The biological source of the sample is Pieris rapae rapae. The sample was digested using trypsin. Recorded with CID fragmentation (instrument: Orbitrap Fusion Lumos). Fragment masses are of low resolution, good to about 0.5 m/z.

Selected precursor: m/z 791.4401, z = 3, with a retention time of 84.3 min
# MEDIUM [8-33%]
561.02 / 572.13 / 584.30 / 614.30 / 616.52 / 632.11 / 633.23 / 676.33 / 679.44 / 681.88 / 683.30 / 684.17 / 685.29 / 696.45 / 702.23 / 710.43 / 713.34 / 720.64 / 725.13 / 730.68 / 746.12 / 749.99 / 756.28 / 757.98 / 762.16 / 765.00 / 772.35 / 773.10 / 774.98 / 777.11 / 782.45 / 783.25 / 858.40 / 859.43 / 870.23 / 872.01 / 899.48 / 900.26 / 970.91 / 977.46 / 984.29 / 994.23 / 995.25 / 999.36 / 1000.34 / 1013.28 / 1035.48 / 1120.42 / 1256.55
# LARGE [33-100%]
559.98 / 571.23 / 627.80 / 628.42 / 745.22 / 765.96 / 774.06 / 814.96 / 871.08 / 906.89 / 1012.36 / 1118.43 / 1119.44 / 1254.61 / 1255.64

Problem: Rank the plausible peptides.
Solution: {"KKVDVLSEELLPYIIAEQER": 0.99}

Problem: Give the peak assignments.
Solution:
632.11  y5
745.22  y6 +I
858.40  y7 +I
1118.43  y9 +PY
683.30  b6
899.48  b8 +SE
571.23  b10(2+) +EL
1254.61  b11 +L
627.80  b11(2+)
676.33  b12(2+) +P
757.98  b13(2+) +Y
814.96  b14(2+) +I
871.08  b15(2+) +I
906.89  b16(2+) +A
970.91  b17(2+) +E
1035.48  b18(2+) +Q
746.12  y6 M+1
859.43  y7 M+1
1119.44  y9 M+1
1255.64  b11 M+1

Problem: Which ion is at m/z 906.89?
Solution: At m/z 906.89 the ion is b16(2+), which denotes the first 16 residues (KKVDVLSEELLPYIIA), charge 2+.